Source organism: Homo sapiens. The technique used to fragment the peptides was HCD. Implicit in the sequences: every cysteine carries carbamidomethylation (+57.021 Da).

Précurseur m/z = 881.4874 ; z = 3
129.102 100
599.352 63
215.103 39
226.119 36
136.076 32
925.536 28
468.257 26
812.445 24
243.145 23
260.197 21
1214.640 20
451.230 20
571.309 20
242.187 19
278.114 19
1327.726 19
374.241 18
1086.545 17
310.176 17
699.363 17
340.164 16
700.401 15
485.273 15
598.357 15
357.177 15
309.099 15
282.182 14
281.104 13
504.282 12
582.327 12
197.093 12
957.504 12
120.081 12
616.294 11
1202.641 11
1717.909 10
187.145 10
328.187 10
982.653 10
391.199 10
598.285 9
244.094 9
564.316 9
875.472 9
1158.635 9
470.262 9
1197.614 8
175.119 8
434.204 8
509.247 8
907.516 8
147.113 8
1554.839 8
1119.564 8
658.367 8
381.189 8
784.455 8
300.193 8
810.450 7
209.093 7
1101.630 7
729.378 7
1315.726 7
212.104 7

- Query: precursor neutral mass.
  The value is 2641.440 Da, the product of (m/z − 1.00728) and 3.

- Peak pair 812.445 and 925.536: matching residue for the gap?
  The gap equals 113.091 and corresponds to leucine or isoleucine (L/I), which has a residue mass of 113.084.

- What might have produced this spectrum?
  (+42.01)-ATLKDQLIYNLLKEEQTPQNKI
Confidence in the match: near certain, 99%
Not ruled out: n/a

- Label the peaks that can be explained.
  260.20 → y2
374.24 → y3
599.35 → y5
700.40 → y6
957.50 → y8
1086.55 → y9
1214.64 → y10
1327.73 → y11
1554.84 → y13
1717.91 → y14
215.10 → b2
328.19 → b3
571.31 → b5
699.36 → b6
812.45 → b7
925.54 → b8
1202.64 → b10
1315.73 → b11
658.37 → b11²⁺
242.19 → y2-H2O
485.27 → y4-NH3
582.33 → y5-NH3
810.45 → y7-H2O
1197.61 → y10-NH3
197.09 → b2-H2O
310.18 → b3-H2O
300.19 → a3
784.46 → a7
226.12 → int(PQ)
243.15 → int(NK)
244.09 → int(DQ)
278.11 → int(YN)
340.16 → int(PQN)
357.18 → int(DQL)
391.20 → int(IYN)
468.26 → int(PQNK)
470.26 → int(DQLI)
504.28 → int(LIYN)
136.08 → Imm-Y